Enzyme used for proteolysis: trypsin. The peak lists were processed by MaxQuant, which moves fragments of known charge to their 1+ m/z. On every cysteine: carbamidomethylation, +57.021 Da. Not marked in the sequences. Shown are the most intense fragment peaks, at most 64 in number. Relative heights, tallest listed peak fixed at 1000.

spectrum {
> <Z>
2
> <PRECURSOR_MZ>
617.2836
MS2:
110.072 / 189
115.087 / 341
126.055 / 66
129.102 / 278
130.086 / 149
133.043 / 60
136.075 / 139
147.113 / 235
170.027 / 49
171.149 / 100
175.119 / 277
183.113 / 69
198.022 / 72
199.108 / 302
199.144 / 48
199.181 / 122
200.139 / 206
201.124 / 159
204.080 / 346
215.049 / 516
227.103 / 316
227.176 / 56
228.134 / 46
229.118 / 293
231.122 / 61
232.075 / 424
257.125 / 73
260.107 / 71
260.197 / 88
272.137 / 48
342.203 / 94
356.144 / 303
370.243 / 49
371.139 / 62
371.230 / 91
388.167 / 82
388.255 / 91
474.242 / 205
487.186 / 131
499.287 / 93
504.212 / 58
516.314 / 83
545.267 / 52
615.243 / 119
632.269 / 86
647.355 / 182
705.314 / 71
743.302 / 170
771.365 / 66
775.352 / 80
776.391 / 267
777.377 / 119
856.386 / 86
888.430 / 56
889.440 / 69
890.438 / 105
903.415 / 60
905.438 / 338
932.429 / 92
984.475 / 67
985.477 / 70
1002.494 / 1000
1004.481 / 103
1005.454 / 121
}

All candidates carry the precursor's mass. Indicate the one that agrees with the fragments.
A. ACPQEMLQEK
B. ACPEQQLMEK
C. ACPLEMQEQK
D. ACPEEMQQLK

Answer D: ACPEEMQQLK. b and y ions with a match: 5 for A, 5 for B, 4 for C and 9 for D.

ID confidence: confident
Assignments: 147.113 y1 | 260.197 y2 | 388.255 y3 | 516.314 y4 | 647.355 y5 | 776.391 y6 | 905.438 y7 | 1002.494 y8 | 232.075 b2 | 129.102 y1-H2O | 130.086 y1-NH3 | 370.243 y3-H2O | 371.230 y3-NH3 | 499.287 y4-NH3 | 984.475 y8-H2O | 204.080 a2 | 356.144 int. PEE | 388.167 int. MQQ | 487.186 int. PEEM | 615.243 int. PEEMQ | 743.302 int. PEEMQQ | 133.043 immonium C(cam) | 985.477 y8-H2O iso1